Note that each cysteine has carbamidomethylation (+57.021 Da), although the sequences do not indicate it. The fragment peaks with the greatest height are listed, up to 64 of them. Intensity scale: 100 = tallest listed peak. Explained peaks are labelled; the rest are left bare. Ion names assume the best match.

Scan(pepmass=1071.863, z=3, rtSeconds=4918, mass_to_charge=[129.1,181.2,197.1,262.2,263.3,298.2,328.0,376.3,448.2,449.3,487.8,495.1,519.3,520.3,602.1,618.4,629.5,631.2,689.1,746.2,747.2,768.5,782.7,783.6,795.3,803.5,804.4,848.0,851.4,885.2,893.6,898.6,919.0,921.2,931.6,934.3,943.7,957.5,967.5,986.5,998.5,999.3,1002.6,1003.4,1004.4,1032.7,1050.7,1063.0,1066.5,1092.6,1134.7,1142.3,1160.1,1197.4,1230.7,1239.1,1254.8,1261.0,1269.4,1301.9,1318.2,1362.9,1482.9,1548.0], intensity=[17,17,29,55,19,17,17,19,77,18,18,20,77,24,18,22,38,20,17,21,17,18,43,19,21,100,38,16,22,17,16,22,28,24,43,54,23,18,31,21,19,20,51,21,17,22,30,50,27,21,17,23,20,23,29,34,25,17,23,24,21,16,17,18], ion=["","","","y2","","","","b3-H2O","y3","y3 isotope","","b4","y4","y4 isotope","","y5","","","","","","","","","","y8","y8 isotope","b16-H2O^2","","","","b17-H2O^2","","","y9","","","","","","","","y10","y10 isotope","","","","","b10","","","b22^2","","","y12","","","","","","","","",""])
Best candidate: YTETGEAKGEPTFSTLTAVDLAQGGAVAWSR
Posterior probability: 90%
Modifications: none
Molecular formula: C141H217N37O49
Backbone bonds with an ion: 10 of 30
Protein match: Putative periplasmique quinoprotein alcohol dehydrogenase (TK0001_0788, A0A2N9AJP3)
Precursor neutral mass: 3212.567 Da
Order taken from the database: Y1-T4, G5-E10, P11-V19, D20-L21, G24-A26, S30-R31

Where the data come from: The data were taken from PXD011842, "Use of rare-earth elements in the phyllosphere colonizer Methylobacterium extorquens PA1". Sample origin: Methylorubrum extorquens PA1. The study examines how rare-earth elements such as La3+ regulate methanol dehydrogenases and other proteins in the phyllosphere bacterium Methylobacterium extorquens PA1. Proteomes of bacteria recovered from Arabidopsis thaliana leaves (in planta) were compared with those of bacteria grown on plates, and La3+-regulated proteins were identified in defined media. Conditions of this sample: strain: PA1; material: bacterial cells; setting: in planta (Arabidopsis thaliana phyllosphere). Digestion: trypsin. The fragmentation method was HCD, and the measurements were made on Orbitrap Fusion. Expect fragment mass errors of up to 0.5 m/z.